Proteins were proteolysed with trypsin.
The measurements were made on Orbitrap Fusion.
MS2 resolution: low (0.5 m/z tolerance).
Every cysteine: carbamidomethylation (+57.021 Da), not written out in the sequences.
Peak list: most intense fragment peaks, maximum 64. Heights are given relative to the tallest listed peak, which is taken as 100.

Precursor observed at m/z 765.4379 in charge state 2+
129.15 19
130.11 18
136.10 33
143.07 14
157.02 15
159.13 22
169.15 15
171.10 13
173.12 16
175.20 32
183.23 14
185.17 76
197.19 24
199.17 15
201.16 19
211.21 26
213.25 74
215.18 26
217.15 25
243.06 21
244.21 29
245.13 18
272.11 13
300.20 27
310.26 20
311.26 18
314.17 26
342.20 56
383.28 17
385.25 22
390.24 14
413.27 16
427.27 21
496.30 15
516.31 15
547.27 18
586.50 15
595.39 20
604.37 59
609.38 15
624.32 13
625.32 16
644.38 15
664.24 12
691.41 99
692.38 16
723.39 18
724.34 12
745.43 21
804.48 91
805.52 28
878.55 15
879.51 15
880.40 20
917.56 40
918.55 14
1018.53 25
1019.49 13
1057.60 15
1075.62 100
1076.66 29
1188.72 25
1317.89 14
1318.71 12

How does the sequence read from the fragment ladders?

At charge 2+, a precursor m/z of 765.4379 gives a neutral mass of 1528.861 Da.

y ions, from the C-terminus, starting at water plus a proton (19.018):
y1 175.20: +156.18 = R
y? 547.27: +372.07 = possibly W + W
y? 604.37: +57.10 = G
y? 691.41: +87.04 = S
y? 804.48: +113.07 = L/I
y? 917.56: +113.08 = L/I
y? 1018.53: +100.97 = T
y? 1075.62: +57.09 = G
y? 1188.72: +113.10 = L/I
y? 1317.89: +129.17 = E
The last y ion falls 211.98 short of MH+, which corresponds to a gap, perhaps D + P, or L/I + V

b ions in order from the N-terminus, measured from a proton (1.007):
b2 213.25: +212.24 = a gap, perhaps D + P, or L/I + V
b3 342.20: +128.95 = E

So far the sequence reads {212.24}ELGTLLSG{372.07}R, with masses in place of the unread parts. Mass does not tell L from I, so L stands for either.

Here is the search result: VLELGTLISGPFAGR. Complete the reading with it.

212.24 Da is VL, whose residues add up to 212.152.
372.07 Da is PFAG, whose residues add up to 372.180.
Peptide mass: 1528.861 Da (calculated).

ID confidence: 99%
Fragment annotation: y1 175.20, a2 185.17, b2 213.25, y2-NH3 215.18, a3 314.17, b3 342.20, a4 427.27, y5 547.27, b6-H2O 595.39, y6 604.37, y7 691.41, y7 isotope 692.38, y8 804.48, y8 isotope 805.52, y9 917.56, y9 isotope 918.55, y10 1018.53, y10 isotope 1019.49, y11-H2O 1057.60, y11 1075.62, y11 isotope 1076.66, y12 1188.72, y13 1317.89, y13 isotope 1318.71